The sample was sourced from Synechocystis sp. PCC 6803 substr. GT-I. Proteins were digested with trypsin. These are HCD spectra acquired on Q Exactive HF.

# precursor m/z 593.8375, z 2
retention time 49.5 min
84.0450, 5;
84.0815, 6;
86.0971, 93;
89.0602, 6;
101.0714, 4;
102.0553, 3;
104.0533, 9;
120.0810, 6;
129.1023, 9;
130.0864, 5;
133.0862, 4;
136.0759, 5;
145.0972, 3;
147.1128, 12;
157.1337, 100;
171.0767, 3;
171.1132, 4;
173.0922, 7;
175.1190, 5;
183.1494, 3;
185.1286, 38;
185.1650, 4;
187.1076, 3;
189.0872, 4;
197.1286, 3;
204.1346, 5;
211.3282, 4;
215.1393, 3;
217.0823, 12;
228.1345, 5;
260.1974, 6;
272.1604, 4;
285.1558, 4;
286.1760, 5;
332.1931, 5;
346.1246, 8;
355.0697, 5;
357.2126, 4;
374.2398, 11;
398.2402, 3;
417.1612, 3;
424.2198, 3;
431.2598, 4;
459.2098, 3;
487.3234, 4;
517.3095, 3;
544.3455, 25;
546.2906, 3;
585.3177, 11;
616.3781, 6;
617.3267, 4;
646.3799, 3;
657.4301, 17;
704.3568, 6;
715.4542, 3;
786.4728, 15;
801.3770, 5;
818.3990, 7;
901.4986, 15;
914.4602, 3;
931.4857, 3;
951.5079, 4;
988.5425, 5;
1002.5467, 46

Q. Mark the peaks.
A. 147.1128 is y1 | 260.1974 is y2 | 374.2398 is y3 | 487.3234 is y4 | 544.3455 is y5 | 657.4301 is y6 | 786.4728 is y7 | 901.4986 is y8 | 1002.5467 is y9 | 185.1286 is b2 | 286.1760 is b3 | 129.1023 is y1-H2O | 130.0864 is y1-NH3 | 357.2126 is y3-NH3 | 157.1337 is a2 | 171.1132 is int. LG | 189.0872 is int. TD-CO | 197.1286 is int. IT-H2O | 215.1393 is int. IT | 217.0823 is int. TD | 228.1345 is int. LN | 285.1558 is int. GLN | 346.1246 is int. TDE | 398.2402 is int. LGLN | 459.2098 is int. ITDE | 84.0450 is imm. E-H2O | 84.0815 is imm. K-NH3 | 86.0971 is imm. L/I | 102.0553 is imm. E

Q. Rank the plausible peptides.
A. AITDELGLNLK - 99%

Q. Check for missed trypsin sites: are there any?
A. None were missed.

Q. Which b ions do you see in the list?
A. b2 and b3.

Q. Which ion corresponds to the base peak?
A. The signal at m/z 157.1337 corresponds to a2, namely the first 2 residues (AI), charge 1+, minus CO.